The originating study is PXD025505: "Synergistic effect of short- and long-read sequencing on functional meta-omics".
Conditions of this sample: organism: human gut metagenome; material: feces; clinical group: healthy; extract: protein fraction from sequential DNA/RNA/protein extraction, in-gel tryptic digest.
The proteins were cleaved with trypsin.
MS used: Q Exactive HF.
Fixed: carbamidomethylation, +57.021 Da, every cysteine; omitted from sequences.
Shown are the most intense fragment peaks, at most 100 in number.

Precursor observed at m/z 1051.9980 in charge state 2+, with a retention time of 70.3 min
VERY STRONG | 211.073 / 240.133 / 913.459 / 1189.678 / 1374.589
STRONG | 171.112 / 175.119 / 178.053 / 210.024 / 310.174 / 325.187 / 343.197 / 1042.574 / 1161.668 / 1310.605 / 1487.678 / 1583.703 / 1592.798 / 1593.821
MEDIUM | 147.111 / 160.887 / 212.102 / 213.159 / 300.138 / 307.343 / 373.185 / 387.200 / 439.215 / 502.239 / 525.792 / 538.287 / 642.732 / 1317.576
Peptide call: GLATLCIGGGM(ox)GCSTIVEKY (confidence 90%)
Elemental formula: C88H147N23O30S3 | Theoretical neutral mass: 2101.9846 Da | Explained intensity: 32% | Bonds covered: 8 of 19 | Residues the ladder does not order: G1-L2, A3-T4, L5-C6, G9-I16, K19-Y20
Marked peaks: y2 = 310.174, y3 = 439.215, y4 = 538.287, y12 = 1317.576, y13 = 1374.589, y14 = 1487.678, b2 = 171.112, b4 = 343.197, y13-CH4SO = 1310.605, y15-CH4SO = 1583.703, b4-H2O = 325.187